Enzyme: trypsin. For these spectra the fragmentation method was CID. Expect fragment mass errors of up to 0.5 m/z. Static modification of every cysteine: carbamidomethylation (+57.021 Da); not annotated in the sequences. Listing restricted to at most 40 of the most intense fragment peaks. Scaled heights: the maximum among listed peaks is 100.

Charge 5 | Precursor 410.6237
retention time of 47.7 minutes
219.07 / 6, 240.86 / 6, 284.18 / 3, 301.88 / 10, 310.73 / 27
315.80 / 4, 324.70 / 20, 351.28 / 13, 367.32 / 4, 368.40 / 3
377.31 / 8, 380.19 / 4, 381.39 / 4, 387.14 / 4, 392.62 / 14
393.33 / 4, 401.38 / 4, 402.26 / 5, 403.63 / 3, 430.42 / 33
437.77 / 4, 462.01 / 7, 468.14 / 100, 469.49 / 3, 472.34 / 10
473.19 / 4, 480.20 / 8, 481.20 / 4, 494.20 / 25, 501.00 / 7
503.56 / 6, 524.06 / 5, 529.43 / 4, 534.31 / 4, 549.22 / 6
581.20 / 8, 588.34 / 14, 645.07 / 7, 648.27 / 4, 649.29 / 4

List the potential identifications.
* YKQEVLLGHLDWSPVHK: 99%

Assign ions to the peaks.
b5++ = 324.70, y6++ = 377.31, y10+++ = 392.62, b3-H2O = 402.26, y11+++ = 430.42, y12+++ = 468.14, y4 = 480.20, y10++ = 588.34, b5 = 648.27

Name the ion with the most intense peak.
Peak at m/z 468.14, assigned y12+++: the last 12 residues (LLGHLDWSPVHK), charge 3+.

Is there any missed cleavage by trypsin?
Number missed: 1, directly after K2.

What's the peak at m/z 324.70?
The annotation at m/z 324.70 is b5++, which stands for the first 5 residues (YKQEV), charge 2+.